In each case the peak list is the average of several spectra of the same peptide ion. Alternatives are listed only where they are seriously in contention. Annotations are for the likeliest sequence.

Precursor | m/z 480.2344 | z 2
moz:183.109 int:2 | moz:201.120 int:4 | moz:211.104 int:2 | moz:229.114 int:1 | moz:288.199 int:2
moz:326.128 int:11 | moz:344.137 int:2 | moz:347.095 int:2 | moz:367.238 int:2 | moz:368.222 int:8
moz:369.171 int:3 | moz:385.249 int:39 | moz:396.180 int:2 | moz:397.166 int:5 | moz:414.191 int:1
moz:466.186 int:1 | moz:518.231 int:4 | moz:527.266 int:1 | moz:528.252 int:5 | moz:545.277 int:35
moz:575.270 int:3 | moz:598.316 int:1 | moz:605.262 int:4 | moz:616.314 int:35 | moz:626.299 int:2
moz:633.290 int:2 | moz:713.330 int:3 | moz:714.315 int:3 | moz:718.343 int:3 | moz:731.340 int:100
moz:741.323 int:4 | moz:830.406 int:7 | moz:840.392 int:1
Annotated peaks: y2 +IR = 288.199, y3 +P = 385.249, y4 +C(cam) = 545.277, y5 +A = 616.314, y6 +D = 731.340, y7 +V = 830.406, b2 +EV = 229.114, b3 +D = 344.137, y3-H2O = 367.238, y3-NH3 = 368.222, y4-H2O = 527.266, y4-NH3 = 528.252, y6-H2O = 713.330, y6-NH3 = 714.315, b2-H2O = 211.104, b3-H2O = 326.128, b4-H2O = 397.166, a2 = 201.120, internal DAC(cam) = 347.095
Possible peptides:
* EVDAC(cam)PIR: firm
PTMs: carbamidomethylation on C5
Elemental formula: C39H66N12O14S
Monoisotopic mass: 958.4542 Da
Matched intensity: 89%
Order taken from the database: I7-R8

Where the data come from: Sample from Zea mays. The spectra were recorded with CID fragmentation.